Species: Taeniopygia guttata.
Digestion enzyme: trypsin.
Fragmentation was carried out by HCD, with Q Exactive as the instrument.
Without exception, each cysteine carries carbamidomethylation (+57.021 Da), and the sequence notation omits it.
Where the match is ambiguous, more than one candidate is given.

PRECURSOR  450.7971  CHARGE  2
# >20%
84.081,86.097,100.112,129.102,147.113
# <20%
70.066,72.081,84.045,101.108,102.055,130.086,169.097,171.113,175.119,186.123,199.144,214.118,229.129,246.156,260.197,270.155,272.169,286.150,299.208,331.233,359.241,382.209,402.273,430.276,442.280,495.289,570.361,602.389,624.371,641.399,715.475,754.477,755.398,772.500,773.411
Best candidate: KGLSLAALK, 99%
Elemental formula: C41H77N11O11
Monoisotopic mass: 899.5804 Da
Precursor error: -0.8 ppm
Explained intensity: 59%
Bonds covered: 7 of 8
Peak assignments: 84.081 imm. K-NH3, 86.097 imm. L/I, 101.108 a1, 129.102 y1-H2O, 130.086 y1-NH3, 147.113 y1, 169.097 b2-NH3, 186.123 b2, 260.197 y2, 299.208 b3, 331.233 y3, 402.273 y4, 442.280 precursor-NH3++, 570.361 b6, 602.389 y6, 624.371 b7-NH3, 641.399 b7, 715.475 y7, 754.477 b8, 772.500 y8